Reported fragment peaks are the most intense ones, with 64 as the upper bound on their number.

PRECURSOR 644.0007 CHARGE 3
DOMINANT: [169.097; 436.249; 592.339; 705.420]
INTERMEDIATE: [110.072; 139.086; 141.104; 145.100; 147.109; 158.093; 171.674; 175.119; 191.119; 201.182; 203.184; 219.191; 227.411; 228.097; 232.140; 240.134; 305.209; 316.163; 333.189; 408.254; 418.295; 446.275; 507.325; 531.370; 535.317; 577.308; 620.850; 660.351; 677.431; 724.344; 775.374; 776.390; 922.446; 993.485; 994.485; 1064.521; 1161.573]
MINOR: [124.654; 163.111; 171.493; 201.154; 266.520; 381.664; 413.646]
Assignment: [iTRAQ8plex]-MVGIPAAFDM[Oxidation]MLTGR (prob. 0.95)
Monoisotopic mass: 1928.9829 Da; Error: -1.4 ppm; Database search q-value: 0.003; Residues the ladder does not order: P5-D9
Peak assignments: 175.119 is y(1), 232.140 is y(2), 333.189 is y(3), 446.275 is y(4), 577.308 is y(5), 724.344 is y(6), 436.249 is b(1), 535.317 is b(2), 592.339 is b(3), 705.420 is b(4), 158.093 is y(1)-NH3, 316.163 is y(3)-NH3, 775.374 is y(7)-CH4SO, 922.446 is y(8)-CH4SO, 1064.521 is y(10)-CH4SO, 408.254 is a(1), 507.325 is a(2), 677.431 is a(4), 169.097 is int PA, 240.134 is int PAA, 305.209 is intact tag

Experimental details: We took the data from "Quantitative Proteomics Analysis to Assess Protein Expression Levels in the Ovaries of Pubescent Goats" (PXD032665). The analysed material came from Capra hircus. Sample details: strain: Anhui white goat; material: ovary; itraq mix: prepubertal and pubertal ovaries. The protease used was trypsin. Analysis was carried out on Q Exactive HF.